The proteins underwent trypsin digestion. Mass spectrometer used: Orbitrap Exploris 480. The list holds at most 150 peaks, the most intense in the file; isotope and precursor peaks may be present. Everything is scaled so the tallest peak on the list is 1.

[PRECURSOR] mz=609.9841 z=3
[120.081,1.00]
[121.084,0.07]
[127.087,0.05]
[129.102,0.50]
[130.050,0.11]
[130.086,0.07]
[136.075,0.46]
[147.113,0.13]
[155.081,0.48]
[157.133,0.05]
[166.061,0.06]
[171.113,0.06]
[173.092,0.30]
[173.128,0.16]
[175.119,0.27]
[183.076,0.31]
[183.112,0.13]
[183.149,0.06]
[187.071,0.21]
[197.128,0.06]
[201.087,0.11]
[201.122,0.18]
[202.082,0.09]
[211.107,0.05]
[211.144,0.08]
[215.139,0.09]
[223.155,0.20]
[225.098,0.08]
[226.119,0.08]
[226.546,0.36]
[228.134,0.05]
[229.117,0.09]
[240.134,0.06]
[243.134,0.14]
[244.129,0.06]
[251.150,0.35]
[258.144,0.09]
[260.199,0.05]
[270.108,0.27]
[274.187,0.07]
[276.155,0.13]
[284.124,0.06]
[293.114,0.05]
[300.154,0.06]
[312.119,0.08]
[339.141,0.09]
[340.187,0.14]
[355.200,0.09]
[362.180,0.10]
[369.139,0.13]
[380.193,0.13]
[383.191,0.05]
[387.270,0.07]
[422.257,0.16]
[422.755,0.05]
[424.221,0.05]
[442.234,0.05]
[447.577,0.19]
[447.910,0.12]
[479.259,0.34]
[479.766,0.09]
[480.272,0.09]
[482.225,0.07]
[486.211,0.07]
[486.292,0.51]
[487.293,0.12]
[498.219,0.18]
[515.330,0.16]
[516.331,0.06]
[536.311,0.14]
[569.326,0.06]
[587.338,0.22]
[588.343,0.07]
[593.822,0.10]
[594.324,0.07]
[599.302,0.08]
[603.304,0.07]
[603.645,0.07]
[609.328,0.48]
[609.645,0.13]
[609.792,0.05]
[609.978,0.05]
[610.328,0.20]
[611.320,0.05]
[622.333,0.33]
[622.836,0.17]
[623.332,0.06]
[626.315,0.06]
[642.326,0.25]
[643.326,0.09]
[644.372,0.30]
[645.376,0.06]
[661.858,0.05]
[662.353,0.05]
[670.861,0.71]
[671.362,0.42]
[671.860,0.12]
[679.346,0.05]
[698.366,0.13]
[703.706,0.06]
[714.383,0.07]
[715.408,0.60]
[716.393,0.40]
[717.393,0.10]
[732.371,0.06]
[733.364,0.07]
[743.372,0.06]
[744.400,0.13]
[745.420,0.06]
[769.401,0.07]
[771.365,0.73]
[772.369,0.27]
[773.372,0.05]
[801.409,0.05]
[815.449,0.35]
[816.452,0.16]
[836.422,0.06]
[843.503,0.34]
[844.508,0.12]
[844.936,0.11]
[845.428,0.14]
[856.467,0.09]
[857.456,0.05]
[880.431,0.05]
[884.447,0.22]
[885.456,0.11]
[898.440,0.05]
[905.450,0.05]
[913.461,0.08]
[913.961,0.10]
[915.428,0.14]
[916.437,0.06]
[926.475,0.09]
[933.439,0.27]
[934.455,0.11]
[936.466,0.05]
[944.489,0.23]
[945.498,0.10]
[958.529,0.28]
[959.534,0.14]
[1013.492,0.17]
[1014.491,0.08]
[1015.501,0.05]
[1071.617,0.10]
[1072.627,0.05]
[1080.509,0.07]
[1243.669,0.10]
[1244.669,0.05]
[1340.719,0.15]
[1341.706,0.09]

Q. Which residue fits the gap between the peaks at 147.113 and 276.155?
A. gap=129.042; residue=glutamate (E); residue mass=129.043

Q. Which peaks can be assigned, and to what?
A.
y1	147.113
y2	276.155
y4	486.292
y5	587.338
y7	815.449
y8	944.489
b2	251.150
b3	380.193
b4	479.259
b4^2+	240.134
b5	642.326
b6	771.365
b7	884.447
b8	1013.492
y1-H2O	129.102
y1-NH3	130.086
y2-H2O	258.144
y5-H2O	569.326
y6-H2O	698.366
y8-H2O	926.475
b3-H2O	362.180
a2	223.155
a6	743.372
internal-PLE	340.187
imm Y	136.075
y4 13C	487.293
y5 13C	588.343
b5 13C	643.326
b6 13C	772.369
b6 13C2	773.372
y7 13C	816.452
b7 13C	885.456
y8 13C	945.498
b8 13C	1014.491
b8 13C2	1015.501

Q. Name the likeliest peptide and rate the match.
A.
1) HIEVYEIEVETPLEK | very high, 99%

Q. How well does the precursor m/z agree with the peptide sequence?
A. By calculation the m/z is 609.9840, which means an error of +0.2 ppm.

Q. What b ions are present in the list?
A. b2, b3, b4, b5, b6, b7 and b8.

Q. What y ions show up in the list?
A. y1, y2, y4, y5, y7 and y8.

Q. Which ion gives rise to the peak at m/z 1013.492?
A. The peak at m/z 1013.492 is the ion b8, which here means the first 8 residues (HIEVYEIE), charge 1+.